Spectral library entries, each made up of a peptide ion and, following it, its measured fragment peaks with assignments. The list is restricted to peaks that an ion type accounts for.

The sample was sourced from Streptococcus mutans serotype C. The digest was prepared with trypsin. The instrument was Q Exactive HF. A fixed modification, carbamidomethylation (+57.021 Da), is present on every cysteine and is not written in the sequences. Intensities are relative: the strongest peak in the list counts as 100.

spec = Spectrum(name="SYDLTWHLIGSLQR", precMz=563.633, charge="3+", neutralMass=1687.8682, productMz=[136.076,159.092,175.119,201.124,223.108,223.155,251.104,251.151,279.098,324.146,330.164,366.130,462.270,560.318,673.400,786.478,923.547], ab=[58,21,14,14,100,5,13,8,5,7,5,8,6,31,39,43,35], assignment=["immonium Y","immonium W","y1","SL internal","a2","HL-CO internal","b2","HL internal","YD internal","WH internal","DLT internal","b3","y8^2","y5","y6","y7","y8"])
Assignment confidence: confident, 99%

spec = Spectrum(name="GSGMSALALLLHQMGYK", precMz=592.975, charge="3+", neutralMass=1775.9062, productMz=[127.050,129.102,130.086,136.076,145.060,147.113,184.071,202.082,254.150,256.166,272.160,298.213,310.176,343.198,367.197,382.181,397.168,438.725,498.235,587.325,609.275,626.295,643.865,722.903,763.355,876.437,989.523,1102.611,1173.633,1286.737], ab=[25,49,27,100,21,47,52,27,6,14,30,20,7,24,16,6,6,6,25,8,17,36,9,14,73,79,61,37,41,8], assignment=["b2-H2O","y1-H2O","y1-NH3","immonium Y","b2","y1","b3-H2O","b3","SAL-H2O internal","ALA internal","SAL internal","LAL internal","y2","SALA internal","y3","y6^2","HQM internal","y7^2","y4","y10^2","y5-NH3","y5","y11^2","y13^2","y6","y7","y8","y9","y10","y11"])
Assignment confidence: confident, 99%